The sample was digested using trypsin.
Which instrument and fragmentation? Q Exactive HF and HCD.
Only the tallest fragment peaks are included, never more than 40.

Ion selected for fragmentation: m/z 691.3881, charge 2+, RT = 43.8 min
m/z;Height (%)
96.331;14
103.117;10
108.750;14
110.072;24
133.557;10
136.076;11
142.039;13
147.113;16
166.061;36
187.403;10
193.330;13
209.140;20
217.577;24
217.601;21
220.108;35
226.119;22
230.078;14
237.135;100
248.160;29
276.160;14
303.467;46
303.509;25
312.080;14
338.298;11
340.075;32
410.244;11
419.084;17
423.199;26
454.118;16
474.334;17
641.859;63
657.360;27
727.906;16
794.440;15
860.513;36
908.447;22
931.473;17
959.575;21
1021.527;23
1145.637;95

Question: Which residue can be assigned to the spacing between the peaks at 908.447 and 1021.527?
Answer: Subtraction gives 113.080, which matches the residue mass of leucine or isoleucine (L/I) (113.084).

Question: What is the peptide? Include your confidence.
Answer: VHGEVSVAELITK
Match confidence: almost certain

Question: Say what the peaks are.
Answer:
  110.07 imm H
  147.11 y1
  209.14 a2
  237.14 b2
  248.16 y2
  423.20 b4
  474.33 y4
  641.86 y12++
  860.51 y8
  908.45 b9
  959.58 y9
  1021.53 b10
  1145.64 y11

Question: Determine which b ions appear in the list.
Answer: b2, b4, b9 and b10.